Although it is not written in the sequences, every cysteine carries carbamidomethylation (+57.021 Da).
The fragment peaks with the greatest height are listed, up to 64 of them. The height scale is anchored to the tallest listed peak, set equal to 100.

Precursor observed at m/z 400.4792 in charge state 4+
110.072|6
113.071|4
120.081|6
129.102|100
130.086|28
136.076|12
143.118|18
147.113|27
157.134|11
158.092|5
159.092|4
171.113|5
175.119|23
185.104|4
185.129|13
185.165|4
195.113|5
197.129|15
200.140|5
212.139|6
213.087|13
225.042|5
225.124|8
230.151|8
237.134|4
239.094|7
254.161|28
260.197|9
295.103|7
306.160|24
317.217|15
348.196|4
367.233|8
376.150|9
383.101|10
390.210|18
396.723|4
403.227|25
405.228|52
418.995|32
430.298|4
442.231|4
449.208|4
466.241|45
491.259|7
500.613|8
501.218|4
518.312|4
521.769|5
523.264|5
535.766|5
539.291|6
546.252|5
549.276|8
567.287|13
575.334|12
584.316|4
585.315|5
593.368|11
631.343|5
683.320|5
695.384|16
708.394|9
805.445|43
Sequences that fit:
#1 VPRPDTKPDYLGLK 99%
Modifications: none
Formula: C73H119N19O21
Monoisotopic mass: 1597.8828 Da
Precursor mass error: +3.1 ppm
Share of listed intensity explained: 48%
Bonds covered: 9 of 13
Source protein: Intraflagellar transport protein 46 (IFT46, A2T2X4)
Position in protein: 157-170
Organism: Chlamydomonas reinhardtii
Neutral mass: 1597.888 Da
Annotated peaks: 147.113 y1, 260.197 y2, 317.217 y3, 430.298 y4, 593.368 y5, 708.394 y6, 805.445 y7, 403.227 y7^2, 500.613 y13^3, 197.129 b2, 129.102 y1-18, 130.086 y1-17, 376.150 PDY internal, 442.231 PDTK internal, 466.241 PRPD internal, 546.252 PDYLG internal, 567.287 PRPDT internal, 695.384 PRPDTK internal, 136.076 imm Y

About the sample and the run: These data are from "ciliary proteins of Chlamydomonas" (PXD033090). The biological material was derived from Chlamydomonas reinhardtii. Recorded for this sample: strain: 21gr (CC-1690, mt+); genotype: wild type; material: cilia. The digest was prepared with trypsin. Acquisition: HCD on Q Exactive HF.